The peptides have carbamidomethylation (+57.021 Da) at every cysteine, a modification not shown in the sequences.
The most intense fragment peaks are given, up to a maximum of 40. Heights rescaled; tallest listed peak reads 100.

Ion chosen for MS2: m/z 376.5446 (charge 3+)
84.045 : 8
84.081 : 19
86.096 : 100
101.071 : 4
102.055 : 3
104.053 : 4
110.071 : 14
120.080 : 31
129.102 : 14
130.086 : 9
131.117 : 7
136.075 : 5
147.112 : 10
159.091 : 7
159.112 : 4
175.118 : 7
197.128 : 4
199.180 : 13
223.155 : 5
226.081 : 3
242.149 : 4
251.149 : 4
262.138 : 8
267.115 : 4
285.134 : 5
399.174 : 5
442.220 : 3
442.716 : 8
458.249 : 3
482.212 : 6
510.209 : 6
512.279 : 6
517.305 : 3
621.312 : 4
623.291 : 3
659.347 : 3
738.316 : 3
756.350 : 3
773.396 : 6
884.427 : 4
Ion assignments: imm. Q-NH3 at 84.045, imm. K-NH3 at 84.081, imm. L/I at 86.096, imm. Q at 101.071, imm. H at 110.071, imm. F at 120.080, y1-H2O at 129.102, y1-NH3 at 130.086, y1 at 147.112, a2 at 199.180, internal HI-CO at 223.155, internal LQ at 242.149, internal HI at 251.149, y2 at 262.138, internal FH at 285.134, internal NFH at 399.174, y7-H2O^2 at 442.220, y7-NH3^2 at 442.716, y4 at 512.279, y5 at 659.347, y6 at 773.396, y7-NH3 at 884.427
Likeliest peptide: LLQNFHIDK (prob. 0.99)
Precursor mass error: -1.3 ppm; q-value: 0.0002; From protein: Tyrosine-protein kinase (MEDL_33997, A0A8S3SQZ9); Protein positions: 25-33; Organism: Mytilus edulis; Measured neutral mass: 1126.612 Da; Stretches of unproven order: L1-Q3, H6-I7

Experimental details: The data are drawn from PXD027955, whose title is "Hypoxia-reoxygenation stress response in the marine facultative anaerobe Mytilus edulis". The sample is from Mytilus edulis. Conditions of this sample: material: digestive gland mitochondria; extract: phosphoprotein enrichment; treatment: normoxic control. The protein sample was treated with trypsin for digestion. Instrument used: Q Exactive.